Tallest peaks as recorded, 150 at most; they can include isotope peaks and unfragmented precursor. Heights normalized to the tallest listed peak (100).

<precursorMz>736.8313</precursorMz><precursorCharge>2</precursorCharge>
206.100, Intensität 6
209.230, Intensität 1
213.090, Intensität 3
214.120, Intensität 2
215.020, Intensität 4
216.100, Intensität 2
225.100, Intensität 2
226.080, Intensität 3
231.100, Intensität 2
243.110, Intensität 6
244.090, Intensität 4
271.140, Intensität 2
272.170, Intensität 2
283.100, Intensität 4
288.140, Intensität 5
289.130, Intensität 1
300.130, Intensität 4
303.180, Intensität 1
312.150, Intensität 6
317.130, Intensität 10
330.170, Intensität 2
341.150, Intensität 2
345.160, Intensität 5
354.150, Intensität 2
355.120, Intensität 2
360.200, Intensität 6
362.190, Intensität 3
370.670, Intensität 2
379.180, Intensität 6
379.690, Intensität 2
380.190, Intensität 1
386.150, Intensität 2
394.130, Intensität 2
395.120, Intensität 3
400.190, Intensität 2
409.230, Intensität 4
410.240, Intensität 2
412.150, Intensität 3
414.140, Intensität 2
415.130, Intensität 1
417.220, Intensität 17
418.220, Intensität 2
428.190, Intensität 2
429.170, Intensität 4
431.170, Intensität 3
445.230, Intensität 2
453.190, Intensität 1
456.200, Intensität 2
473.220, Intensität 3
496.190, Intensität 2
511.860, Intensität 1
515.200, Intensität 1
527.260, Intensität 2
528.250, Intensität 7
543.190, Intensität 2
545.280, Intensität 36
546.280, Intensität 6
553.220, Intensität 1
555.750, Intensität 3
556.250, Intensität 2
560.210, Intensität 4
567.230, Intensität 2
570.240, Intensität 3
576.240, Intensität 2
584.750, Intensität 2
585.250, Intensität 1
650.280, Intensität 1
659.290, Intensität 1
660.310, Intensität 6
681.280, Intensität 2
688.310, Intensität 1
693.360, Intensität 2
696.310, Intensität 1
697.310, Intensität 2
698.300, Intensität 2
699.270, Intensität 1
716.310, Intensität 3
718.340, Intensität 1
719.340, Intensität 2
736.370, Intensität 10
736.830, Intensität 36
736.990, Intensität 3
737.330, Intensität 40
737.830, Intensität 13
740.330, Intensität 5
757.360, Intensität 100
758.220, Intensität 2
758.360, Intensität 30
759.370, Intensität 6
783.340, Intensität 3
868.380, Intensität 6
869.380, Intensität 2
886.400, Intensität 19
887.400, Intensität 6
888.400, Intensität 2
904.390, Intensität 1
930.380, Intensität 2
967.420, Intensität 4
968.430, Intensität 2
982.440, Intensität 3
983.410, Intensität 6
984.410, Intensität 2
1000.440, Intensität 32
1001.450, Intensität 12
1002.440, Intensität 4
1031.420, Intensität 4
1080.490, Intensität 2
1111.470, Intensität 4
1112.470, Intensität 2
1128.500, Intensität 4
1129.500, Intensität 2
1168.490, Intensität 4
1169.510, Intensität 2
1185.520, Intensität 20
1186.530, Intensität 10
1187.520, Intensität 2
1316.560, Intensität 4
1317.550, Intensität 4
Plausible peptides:
1) GVMGQNEPDQGGQR [99%]
Elemental formula: C57H93N21O23S | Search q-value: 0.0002 | Taxon: Rattus norvegicus | Cleavage: one end was not made by the enzyme
Assigned peaks: {"243.110": "QN internal", "288.140": "b3", "300.130": "GQN internal", "303.180": "y2", "317.130": "MGQ internal", "345.160": "b4", "360.200": "y3", "370.670": "y7-NH3++", "379.180": "y7++", "400.190": "y4-NH3", "417.220": "y4", "418.220": "y4 isotope", "429.170": "GQNE internal", "431.170": "MGQN internal", "456.200": "b5-NH3", "473.220": "b5", "528.250": "y5-NH3", "545.280": "y5", "546.280": "y5 isotope", "555.750": "y10-H2O++", "556.250": "y10-H2O++ isotope", "570.240": "b6-NH3", "584.750": "y11-NH3++", "585.250": "y11-NH3++ isotope", "650.280": "y12-NH3++", "660.310": "y6", "688.310": "a7", "698.300": "b7-H2O", "699.270": "b7-NH3", "716.310": "b7", "736.830": "parent++", "737.330": "parent++ isotope", "737.830": "parent++ 2nd isotope", "740.330": "y7-NH3", "757.360": "y7", "758.360": "y7 isotope", "759.370": "y7 2nd isotope", "868.380": "y8-H2O", "869.380": "y8-H2O isotope", "886.400": "y8", "887.400": "y8 isotope", "888.400": "y8 2nd isotope", "982.440": "y9-H2O", "983.410": "y9-NH3", "984.410": "y9-NH3 isotope", "1000.440": "y9", "1001.450": "y9 isotope", "1111.470": "y10-NH3", "1112.470": "y10-NH3 isotope", "1128.500": "y10", "1129.500": "y10 isotope", "1168.490": "y11-NH3", "1185.520": "y11", "1186.530": "y11 isotope", "1316.560": "y12"}

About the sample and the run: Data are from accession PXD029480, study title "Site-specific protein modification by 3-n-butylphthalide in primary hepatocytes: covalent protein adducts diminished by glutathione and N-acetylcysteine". Sample from Rattus norvegicus. Proteolysis was carried out with trypsin. For these measurements the instrument was Q Exactive HF-X.